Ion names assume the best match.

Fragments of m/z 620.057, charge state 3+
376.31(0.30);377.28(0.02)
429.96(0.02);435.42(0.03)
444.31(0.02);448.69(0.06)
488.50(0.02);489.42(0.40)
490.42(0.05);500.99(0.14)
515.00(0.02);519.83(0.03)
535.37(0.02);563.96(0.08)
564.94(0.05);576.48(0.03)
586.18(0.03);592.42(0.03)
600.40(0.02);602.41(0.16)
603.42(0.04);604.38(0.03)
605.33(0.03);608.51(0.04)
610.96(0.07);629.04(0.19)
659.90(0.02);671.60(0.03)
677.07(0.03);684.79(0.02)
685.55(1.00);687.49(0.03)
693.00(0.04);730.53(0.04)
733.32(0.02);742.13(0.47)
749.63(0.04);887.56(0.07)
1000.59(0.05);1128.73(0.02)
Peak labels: y(1) = 376.31, y(2) = 489.42, y(3) = 602.41, y(4) = 730.53, y(5)++ = 429.96, b(3) = 600.40, b(4) = 687.49, b(6) = 887.56, b(6)++ = 444.31, b(7) = 1000.59, b(7)++ = 500.99, b(8) = 1128.73, b(9)++ = 629.04, b(10)++ = 685.55, b(11)++ = 742.13, y(1) isotope = 377.28, y(2) isotope = 490.42, y(3) isotope = 603.42
Top hit: (+229.16)-WALSSLLQQLLK(+229.16)
Conf.: very strong, 99%
Could also be: none
Mods: a TMT 6/10/11-plex tag on the N-terminus and a TMT 6/10/11-plex tag on K12 | Chemical formula: C82[13C]8H150N18[15N]2O21 | Share of listed intensity explained: 80% | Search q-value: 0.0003 | From protein: E3 ubiquitin-protein ligase LRSAM1 (LRSAM1, Q6UWE0) | Residues the ladder does not order: W1-L3, S5-L6

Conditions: Source species: Homo sapiens. Digestion protease: trypsin. Fragmentation was carried out by CID, with Orbitrap Fusion Lumos as the instrument. Low-resolution MS/MS; allow 0.5 m/z on fragment masses.